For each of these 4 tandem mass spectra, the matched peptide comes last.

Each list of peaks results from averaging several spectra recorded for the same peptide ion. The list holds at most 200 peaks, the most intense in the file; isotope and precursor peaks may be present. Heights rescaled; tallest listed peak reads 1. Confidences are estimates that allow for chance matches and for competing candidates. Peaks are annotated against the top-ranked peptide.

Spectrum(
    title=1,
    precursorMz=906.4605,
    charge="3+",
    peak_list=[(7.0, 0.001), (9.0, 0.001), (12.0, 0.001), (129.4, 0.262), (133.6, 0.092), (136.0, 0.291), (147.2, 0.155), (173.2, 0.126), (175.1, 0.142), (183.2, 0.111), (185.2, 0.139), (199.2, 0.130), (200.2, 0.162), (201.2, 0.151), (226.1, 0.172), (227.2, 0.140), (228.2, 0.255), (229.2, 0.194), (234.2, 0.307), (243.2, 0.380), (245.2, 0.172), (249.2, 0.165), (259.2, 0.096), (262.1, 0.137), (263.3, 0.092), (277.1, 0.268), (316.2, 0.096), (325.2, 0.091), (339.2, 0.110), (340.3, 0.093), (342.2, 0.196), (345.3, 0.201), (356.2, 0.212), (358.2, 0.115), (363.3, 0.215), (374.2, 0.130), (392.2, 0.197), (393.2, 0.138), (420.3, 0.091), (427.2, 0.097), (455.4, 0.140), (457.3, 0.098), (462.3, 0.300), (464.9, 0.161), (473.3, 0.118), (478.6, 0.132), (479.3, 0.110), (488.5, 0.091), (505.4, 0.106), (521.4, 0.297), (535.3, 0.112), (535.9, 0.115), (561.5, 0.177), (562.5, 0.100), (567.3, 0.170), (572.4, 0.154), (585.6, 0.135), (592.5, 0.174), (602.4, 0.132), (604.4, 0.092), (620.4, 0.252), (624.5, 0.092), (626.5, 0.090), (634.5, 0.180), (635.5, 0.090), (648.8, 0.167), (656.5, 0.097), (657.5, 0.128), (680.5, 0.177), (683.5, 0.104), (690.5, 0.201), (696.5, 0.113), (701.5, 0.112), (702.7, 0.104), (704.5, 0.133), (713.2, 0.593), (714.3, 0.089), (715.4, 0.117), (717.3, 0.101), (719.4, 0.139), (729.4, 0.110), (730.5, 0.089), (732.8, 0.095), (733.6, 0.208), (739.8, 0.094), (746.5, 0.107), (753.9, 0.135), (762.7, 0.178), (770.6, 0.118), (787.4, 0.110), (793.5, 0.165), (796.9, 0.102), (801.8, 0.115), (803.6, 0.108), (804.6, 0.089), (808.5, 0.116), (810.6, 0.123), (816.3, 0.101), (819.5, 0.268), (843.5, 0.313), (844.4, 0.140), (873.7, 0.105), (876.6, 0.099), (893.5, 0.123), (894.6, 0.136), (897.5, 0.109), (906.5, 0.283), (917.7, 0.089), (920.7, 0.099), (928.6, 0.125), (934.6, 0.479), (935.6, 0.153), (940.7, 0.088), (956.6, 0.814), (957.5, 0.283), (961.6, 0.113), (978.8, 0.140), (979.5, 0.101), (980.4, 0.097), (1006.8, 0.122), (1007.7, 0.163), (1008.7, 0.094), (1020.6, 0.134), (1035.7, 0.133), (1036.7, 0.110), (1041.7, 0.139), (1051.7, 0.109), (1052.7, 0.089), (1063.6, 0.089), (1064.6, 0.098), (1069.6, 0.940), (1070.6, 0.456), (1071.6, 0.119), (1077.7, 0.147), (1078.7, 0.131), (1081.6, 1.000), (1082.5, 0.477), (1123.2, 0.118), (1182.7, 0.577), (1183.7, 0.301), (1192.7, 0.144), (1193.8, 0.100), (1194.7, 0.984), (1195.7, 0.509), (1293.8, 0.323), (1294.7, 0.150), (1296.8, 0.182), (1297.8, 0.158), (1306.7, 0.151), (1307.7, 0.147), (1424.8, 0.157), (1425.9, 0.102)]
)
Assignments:
m/z 147.2: y1
m/z 234.2: y2
m/z 249.2: a2
m/z 259.2: b2-H2O
m/z 277.1: b2
m/z 345.3: y3-H2O
m/z 363.3: y3
m/z 462.3: y4
m/z 505.4: b4
m/z 561.5: y5
m/z 690.5: y6
m/z 713.2: b12 2+
m/z 729.4: b6
m/z 762.7: b13 2+
m/z 843.5: b7
m/z 844.4: b7 iso1
m/z 934.6: y8
m/z 935.6: y8 iso1
m/z 956.6: b8
m/z 957.5: b8 iso1
m/z 1063.6: y18 2+ or y9-H2O
m/z 1064.6: y9-NH3
m/z 1069.6: b9
m/z 1070.6: b9 iso1
m/z 1081.6: y9
m/z 1082.5: y9 iso1
m/z 1182.7: b10
m/z 1183.7: b10 iso1
m/z 1194.7: y10
m/z 1195.7: y10 iso1
m/z 1293.8: y11
m/z 1294.7: y11 iso1
m/z 1296.8: b11
m/z 1297.8: b11 iso1
m/z 1424.8: b12
m/z 1425.9: b12 iso1
Match: FEIDSHNIIINQVIFDEEVVESK
Confidence: firm

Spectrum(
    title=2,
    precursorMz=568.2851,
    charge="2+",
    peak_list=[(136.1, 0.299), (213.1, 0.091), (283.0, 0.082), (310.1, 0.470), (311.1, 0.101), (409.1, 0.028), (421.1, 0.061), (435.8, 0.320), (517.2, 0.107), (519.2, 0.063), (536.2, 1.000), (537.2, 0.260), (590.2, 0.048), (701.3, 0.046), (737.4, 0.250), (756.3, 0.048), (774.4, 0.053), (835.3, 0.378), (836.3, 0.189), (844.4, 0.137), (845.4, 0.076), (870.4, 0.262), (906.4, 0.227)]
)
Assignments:
m/z 136.1: immonium Y
m/z 213.1: b3-NH3
m/z 283.0: b4-H2O
m/z 310.1: y2
m/z 409.1: y7-H2O 2+
m/z 421.1: y3-H2O
m/z 519.2: y4-NH3
m/z 536.2: y4
m/z 537.2: y4 iso1
m/z 835.3: y7
m/z 836.3: y7 iso1
m/z 906.4: y8
Match: GTAAVAEPEYK
Confidence: good

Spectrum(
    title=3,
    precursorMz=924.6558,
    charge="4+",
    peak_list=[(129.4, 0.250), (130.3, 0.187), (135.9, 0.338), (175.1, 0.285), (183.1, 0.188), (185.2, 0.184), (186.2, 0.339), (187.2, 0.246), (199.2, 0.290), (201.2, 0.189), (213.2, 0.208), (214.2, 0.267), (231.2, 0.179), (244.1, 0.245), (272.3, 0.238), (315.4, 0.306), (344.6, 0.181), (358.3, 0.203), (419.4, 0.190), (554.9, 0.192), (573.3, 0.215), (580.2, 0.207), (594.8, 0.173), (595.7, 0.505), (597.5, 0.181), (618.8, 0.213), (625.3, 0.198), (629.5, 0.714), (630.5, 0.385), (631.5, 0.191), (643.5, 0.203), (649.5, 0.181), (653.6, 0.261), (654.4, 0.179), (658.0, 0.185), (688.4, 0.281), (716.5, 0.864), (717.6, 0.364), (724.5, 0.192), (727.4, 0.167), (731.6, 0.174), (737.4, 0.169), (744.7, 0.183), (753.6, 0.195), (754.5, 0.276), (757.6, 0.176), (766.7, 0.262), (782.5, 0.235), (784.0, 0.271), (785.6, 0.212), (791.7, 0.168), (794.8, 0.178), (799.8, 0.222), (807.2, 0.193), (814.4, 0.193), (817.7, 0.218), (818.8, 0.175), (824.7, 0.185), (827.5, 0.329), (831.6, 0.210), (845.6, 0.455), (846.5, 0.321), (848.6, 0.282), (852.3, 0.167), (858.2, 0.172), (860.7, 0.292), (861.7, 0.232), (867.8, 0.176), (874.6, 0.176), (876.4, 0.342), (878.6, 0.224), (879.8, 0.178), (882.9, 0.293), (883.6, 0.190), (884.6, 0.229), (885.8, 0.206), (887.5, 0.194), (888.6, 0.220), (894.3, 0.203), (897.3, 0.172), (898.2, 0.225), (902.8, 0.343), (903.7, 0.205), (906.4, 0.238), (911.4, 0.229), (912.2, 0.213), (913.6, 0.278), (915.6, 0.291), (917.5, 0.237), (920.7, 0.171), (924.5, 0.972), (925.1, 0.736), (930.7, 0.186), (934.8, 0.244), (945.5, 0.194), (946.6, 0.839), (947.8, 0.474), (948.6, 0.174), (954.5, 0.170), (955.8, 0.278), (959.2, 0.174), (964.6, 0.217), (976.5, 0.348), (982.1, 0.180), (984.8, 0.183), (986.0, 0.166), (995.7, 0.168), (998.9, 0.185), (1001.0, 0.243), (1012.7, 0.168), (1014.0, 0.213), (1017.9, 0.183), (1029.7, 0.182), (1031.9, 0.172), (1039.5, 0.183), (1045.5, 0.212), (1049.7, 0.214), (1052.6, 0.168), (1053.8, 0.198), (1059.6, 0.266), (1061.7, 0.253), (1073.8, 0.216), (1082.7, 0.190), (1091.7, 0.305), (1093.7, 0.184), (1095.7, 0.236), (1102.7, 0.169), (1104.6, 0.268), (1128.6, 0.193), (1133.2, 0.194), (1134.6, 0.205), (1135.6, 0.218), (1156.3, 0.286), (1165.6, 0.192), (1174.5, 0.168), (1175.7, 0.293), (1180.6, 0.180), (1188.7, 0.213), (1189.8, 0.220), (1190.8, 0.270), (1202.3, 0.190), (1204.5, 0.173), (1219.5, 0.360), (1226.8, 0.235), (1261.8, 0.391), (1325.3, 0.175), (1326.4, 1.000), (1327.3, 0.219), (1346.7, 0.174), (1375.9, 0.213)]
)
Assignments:
m/z 272.3: y2
m/z 315.4: y5 2+
m/z 419.4: y3
m/z 573.3: b5
m/z 629.5: y5
m/z 630.5: y5 iso1
m/z 688.4: b6
m/z 716.5: y6
m/z 717.6: y6 iso1
m/z 827.5: y7-H2O
m/z 845.6: y7
m/z 946.6: y8
m/z 947.8: y8 iso1
m/z 964.6: y17 2+
m/z 976.5: b8
m/z 1053.8: b19 2+
m/z 1104.6: b10
m/z 1165.6: y21 2+
m/z 1175.7: b21 2+
m/z 1219.5: b11
m/z 1261.8: b23 2+
m/z 1325.3: y24 2+
m/z 1326.4: b24 2+
m/z 1346.7: y12
m/z 1375.9: b25 2+
Match: HGTYNDC(cam)QAGDFGTMIVHTEDGDEVTESPIFPR
Confidence: firm

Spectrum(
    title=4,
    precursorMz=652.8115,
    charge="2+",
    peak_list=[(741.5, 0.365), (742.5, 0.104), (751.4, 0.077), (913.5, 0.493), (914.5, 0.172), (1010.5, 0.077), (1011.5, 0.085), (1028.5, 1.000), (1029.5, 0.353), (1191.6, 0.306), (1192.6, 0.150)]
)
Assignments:
m/z 741.5: y6
m/z 742.5: y6 iso1
m/z 751.4: b7-NH3
m/z 913.5: y8
m/z 914.5: y8 iso1
m/z 1010.5: y9-H2O
m/z 1011.5: y9-NH3
m/z 1028.5: y9
m/z 1029.5: y9 iso1
m/z 1191.6: y10
m/z 1192.6: y10 iso1
Match: IYDGDGFNYIK
Confidence: good

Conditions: The sample under study is from Zea mays. Dissociation method: HCD. The fragment scans are low resolution (about ±0.5 m/z).